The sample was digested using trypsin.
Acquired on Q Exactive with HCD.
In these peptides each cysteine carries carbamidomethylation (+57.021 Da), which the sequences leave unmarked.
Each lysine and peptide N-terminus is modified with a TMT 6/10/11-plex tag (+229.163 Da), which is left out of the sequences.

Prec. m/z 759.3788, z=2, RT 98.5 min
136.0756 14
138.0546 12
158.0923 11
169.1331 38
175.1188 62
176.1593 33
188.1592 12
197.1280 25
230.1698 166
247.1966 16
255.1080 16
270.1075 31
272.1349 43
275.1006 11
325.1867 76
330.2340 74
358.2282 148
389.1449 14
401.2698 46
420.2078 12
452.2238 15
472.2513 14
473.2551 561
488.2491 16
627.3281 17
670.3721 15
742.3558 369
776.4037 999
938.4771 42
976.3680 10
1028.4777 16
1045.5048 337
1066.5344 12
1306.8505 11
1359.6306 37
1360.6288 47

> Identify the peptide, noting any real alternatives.
QDPGDPVQYNR, 99%

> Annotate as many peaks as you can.
Imm-Y = 136.0756, y1-17 = 158.0923, PV-28 internal = 169.1331, y1 = 175.1188, PV internal = 197.1280, cleaved tag = 230.1698, DPG internal = 270.1075, y2-17 = 272.1349, PVQ internal = 325.1867, a1 = 330.2340, b1 = 358.2282, y3 = 452.2238, b2 = 473.2551, PVQY internal = 488.2491, b4 = 627.3281, b5 = 742.3558, y6 = 776.4037, b7 = 938.4771, y9-17 = 1028.4777, y9 = 1045.5048, b8 = 1066.5344

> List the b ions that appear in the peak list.
b1, b2, b4, b5, b7 and b8.

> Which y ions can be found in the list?
y1, y3, y6 and y9.

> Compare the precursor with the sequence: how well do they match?
Referenced to the computed m/z of 759.3809, the error is -2.8 ppm.